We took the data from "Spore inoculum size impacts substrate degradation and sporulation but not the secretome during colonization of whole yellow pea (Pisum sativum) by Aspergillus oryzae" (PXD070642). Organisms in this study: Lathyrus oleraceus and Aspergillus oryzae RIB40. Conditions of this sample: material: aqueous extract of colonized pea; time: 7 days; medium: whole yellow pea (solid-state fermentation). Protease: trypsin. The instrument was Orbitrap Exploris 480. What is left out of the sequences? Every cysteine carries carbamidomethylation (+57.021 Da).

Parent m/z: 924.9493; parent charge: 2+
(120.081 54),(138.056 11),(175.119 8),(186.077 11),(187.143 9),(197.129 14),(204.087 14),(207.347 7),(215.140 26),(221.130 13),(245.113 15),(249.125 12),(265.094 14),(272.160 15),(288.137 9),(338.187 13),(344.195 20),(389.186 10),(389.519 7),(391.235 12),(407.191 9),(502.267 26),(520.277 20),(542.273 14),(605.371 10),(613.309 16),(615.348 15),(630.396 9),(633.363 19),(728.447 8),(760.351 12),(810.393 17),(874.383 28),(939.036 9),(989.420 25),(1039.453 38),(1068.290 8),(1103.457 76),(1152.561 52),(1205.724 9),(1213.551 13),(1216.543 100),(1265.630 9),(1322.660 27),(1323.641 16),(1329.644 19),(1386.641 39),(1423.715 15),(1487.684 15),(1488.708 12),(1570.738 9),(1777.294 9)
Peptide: LTFTGILNDNM[+15.9949]AGFYR 99%
Chemical formula: C83H125N21O25S | Calculated monoisotopic mass: 1847.8876 Da | Precursor error: -1.9 ppm | Share of listed intensity explained: 66% | Bond coverage: 13 of 15 | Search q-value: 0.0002 | Source protein: Aminopeptidase (AO090023000645, Q2UGZ9) | Position in protein: 114-129 | Neutral mass: 1847.884 Da | Residues the ladder does not order: L1-T2, G13-F14
Peak identities:
Imm-F	120.081
y1	175.119
a2	187.143
b2-H2O	197.129
b2	215.140
int. TF-CO	221.130
int. TF	249.125
int. TGI	272.160
y2	338.187
b3-H2O	344.195
int. TFTG	407.191
b5-H2O	502.267
b5	520.277
y4	542.273
a6	605.371
y5	613.309
b6-H2O	615.348
b6	633.363
b7-H2O	728.447
y6	760.351
y7-CH4SO	810.393
y7	874.383
y8	989.420
y9	1103.457
y10	1216.543
y11-CH4SO	1265.630
y11	1329.644
y12	1386.641
y13	1487.684